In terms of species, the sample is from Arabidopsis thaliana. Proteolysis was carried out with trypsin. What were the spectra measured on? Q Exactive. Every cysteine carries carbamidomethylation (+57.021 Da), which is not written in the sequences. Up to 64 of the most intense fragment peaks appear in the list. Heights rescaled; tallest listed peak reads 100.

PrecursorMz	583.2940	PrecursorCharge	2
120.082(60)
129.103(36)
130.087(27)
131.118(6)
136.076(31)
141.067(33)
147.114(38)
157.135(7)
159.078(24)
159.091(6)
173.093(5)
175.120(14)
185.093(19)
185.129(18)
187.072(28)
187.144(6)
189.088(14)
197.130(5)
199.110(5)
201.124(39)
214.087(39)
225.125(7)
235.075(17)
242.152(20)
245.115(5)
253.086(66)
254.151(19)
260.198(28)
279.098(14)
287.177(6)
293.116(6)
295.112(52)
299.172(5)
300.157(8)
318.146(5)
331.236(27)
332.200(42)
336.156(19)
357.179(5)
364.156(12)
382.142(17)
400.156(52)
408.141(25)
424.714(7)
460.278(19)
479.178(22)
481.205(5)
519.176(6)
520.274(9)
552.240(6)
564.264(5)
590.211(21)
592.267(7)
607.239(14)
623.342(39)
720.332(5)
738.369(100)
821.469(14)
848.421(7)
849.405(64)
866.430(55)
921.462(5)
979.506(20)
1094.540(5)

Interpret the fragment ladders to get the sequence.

At charge 2+, a precursor m/z of 583.2940 gives a neutral mass of 1164.573 Da.

y ladder, read from the C-terminal end, beginning with water plus a proton (19.018):
y1 147.114: +128.096 = K
y2 260.198: +113.084 = L/I
y3 331.236: +71.038 = A
y4 460.278: +129.042 = E
y5 623.342: +163.064 = Y
y6 738.369: +115.027 = D
y7 866.430: +128.061 = Q
y8 979.506: +113.076 = L/I
y9 1094.540: +115.034 = D
Interval from the last y ion to the full peptide (MH+): 71.04 = A

Start at 1.007 (a proton) and follow the b series from the N-terminus:
b? 187.072: +186.065 = possibly W, or A + D, or E + G (order not shown)
b? 300.157: +113.085 = L/I

The matched peptide is ADLQDYEALK, calculated mass 1164.566 Da. Caveat: nothing in these steps tells L from I.

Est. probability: 99%
Labelled peaks: 738.369 y6; 849.405 y7-NH3; 866.430 y7; 623.342 y5; 147.114 y1; 129.103 y1-H2O; 136.076 imm. Y; 187.072 b2; 260.198 y2; 130.087 y1-NH3; 331.236 y3; 408.141 int(DYE); 159.078 a2; 479.178 int(DYEA); 979.506 y8; 460.278 y4; 300.157 b3; 424.714 y7-H2O++; 848.421 y7-H2O; 357.179 int(DLQ); 1094.540 y9